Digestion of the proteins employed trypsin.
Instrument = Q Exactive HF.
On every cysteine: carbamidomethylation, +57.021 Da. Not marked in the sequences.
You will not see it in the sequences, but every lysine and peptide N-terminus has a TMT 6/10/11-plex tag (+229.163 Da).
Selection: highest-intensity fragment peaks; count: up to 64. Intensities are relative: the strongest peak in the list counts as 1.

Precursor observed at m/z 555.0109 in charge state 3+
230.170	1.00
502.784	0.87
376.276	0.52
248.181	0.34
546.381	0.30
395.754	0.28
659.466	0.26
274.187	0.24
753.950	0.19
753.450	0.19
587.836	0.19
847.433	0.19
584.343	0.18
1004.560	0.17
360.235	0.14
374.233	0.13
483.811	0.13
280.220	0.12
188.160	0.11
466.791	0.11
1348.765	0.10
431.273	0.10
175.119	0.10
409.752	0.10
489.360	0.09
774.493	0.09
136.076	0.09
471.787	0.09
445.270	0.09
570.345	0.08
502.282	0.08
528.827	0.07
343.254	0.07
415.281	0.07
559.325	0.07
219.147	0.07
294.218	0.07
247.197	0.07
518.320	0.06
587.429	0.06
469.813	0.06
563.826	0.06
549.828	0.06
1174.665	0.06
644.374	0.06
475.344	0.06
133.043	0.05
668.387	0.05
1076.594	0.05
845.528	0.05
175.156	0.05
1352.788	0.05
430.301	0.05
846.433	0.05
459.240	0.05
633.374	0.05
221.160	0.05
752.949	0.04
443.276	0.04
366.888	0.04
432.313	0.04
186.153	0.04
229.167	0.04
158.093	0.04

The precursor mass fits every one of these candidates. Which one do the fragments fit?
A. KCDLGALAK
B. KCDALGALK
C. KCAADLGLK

C
b and y ions that find a matching peak: 6 for A, 9 for B and 18 for C.

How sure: confident
Ion assignments:
mz,ion
133.043,imm(C(cam))
230.170,intact tag
294.218,b1 2+
374.233,b2 2+
376.276,y1
409.752,b3 2+
445.270,b4 2+
489.360,y2
502.784,b5 2+
546.381,y3
559.325,b6 2+
587.429,b1
587.836,b7 2+
644.374,b8 2+
659.466,y4
774.493,y5
845.528,y6
1004.560,b5
1076.594,y8
1174.665,b7